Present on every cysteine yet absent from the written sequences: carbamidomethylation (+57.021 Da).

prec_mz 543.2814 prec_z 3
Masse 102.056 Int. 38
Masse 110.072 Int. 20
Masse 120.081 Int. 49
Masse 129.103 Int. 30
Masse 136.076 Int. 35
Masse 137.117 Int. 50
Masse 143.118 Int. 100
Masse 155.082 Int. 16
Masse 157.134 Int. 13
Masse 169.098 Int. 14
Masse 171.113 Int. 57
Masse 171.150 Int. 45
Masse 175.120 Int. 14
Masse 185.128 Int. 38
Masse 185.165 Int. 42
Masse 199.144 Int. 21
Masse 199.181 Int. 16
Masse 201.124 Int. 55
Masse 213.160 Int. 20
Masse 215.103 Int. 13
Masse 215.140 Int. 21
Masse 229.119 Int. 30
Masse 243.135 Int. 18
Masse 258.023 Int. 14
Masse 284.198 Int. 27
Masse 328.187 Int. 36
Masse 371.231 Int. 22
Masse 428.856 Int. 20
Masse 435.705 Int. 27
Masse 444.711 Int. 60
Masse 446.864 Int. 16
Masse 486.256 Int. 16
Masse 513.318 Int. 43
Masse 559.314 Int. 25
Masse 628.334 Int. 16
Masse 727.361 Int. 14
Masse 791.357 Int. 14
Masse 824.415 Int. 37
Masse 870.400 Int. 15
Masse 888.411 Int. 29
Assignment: AVLVDLEPGTM(ox)DSVR(+10)
Estimated confidence: 0.99
Lower-ranked matches: none
Modifications: oxidation on M11 and a heavy SILAC label on R15; Formula: C62[13C]6H116N14[15N]4O25S; Matched intensity: 45%; Bond coverage: 7 of 14; Order taken from the database: A1-V2, V4-E7, G9-M11, S13-V14
Peak labels:
- 102.056: immonium E
- 143.118: a2
- 171.113: b2
- 185.128: y1
- 284.198: b3
- 328.187: int(LVD)
- 371.231: y3
- 435.705: y8-H2O²⁺
- 444.711: y8²⁺
- 486.256: y4
- 727.361: y7-CH4SO
- 791.357: y7
- 824.415: y8-CH4SO
- 870.400: y8-H2O
- 888.411: y8

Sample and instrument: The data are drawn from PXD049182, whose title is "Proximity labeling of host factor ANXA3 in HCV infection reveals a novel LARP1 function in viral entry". The sample: organism: Homo sapiens; hepatitis C virus; strain: Huh7.5; material: cell lysate streptavidin pull-down; extract: biotinylated proteins, streptavidin enrichment, in-gel trypsin digest. Proteolytic enzyme: trypsin. Fragment spectra were generated by HCD and measured on Q Exactive.